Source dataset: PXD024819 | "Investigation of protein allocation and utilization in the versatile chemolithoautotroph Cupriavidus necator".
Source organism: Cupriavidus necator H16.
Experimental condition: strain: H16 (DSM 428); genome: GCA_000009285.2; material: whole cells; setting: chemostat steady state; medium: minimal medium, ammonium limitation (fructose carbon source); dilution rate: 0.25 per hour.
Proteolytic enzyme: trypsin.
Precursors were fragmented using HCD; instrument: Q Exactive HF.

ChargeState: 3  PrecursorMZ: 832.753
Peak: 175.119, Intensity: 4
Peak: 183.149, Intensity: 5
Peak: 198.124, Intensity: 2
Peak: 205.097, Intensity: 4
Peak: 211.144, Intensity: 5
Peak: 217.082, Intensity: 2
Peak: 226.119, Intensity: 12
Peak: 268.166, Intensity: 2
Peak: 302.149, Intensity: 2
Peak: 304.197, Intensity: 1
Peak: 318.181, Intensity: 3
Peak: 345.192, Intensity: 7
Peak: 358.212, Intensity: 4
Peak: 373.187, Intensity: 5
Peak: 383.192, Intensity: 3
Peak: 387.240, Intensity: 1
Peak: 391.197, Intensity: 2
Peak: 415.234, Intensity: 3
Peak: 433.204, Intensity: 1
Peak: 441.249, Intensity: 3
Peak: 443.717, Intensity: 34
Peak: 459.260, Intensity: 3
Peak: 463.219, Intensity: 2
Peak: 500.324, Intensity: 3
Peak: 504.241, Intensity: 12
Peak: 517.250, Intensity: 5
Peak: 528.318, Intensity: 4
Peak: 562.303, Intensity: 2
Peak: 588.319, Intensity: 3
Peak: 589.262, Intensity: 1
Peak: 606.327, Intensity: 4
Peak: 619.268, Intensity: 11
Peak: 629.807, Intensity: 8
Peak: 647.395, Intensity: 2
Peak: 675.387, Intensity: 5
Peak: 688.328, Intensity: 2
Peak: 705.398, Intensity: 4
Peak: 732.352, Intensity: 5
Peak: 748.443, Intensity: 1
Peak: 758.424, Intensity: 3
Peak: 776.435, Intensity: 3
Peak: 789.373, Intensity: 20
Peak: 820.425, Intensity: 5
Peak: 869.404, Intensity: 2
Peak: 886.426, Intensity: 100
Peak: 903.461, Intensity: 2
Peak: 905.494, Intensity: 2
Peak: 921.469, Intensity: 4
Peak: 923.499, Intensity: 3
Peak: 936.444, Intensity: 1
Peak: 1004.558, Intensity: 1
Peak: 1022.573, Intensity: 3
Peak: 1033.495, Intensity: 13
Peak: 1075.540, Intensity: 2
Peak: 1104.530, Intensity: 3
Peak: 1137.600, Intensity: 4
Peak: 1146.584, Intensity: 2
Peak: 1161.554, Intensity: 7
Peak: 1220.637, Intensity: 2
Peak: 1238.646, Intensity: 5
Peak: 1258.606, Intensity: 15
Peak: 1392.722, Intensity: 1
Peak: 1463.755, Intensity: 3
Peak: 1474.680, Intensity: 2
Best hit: FGLPIFTFVDTPGAFPGIDAEER
Assignment confidence: 0.99
Monoisotopic mass: 2495.2373 Da | Matched intensity: 91% | Bonds covered: 20 of 22 | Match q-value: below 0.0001
Marked peaks: y1 = 175.119, y3 = 433.204, y4 = 504.241, y5 = 619.268, y6 = 732.352, y7 = 789.373, y8 = 886.426, y8^2+ = 443.717, y9 = 1033.495, y9^2+ = 517.250, y10 = 1104.530, y11 = 1161.554, y12 = 1258.606, y12^2+ = 629.807, y14 = 1474.680, y21^2+ = 1146.584, b2 = 205.097, b3 = 318.181, b4 = 415.234, b5 = 528.318, b6 = 675.387, b7 = 776.435, b8 = 923.499, b9 = 1022.573, b10 = 1137.600, b11 = 1238.646, b13 = 1392.722, b14 = 1463.755, y8-NH3 = 869.404, b7-H2O = 758.424, b8-H2O = 905.494, b9-H2O = 1004.558, b11-H2O = 1220.637, a4 = 387.240, a5 = 500.324, a6 = 647.395, a7 = 748.443, int(LP-CO) = 183.149, int(LP) = 211.144, int(DT) = 217.082, int(PGA) = 226.119, int(GLP) = 268.166, int(FPG) = 302.149, int(PIF) = 358.212, int(PGAF) = 373.187, int(PGID) = 383.192, int(PIFT) = 459.260, int(TFVD) = 463.219, int(PIFTF) = 606.327, int(PIFTFV) = 705.398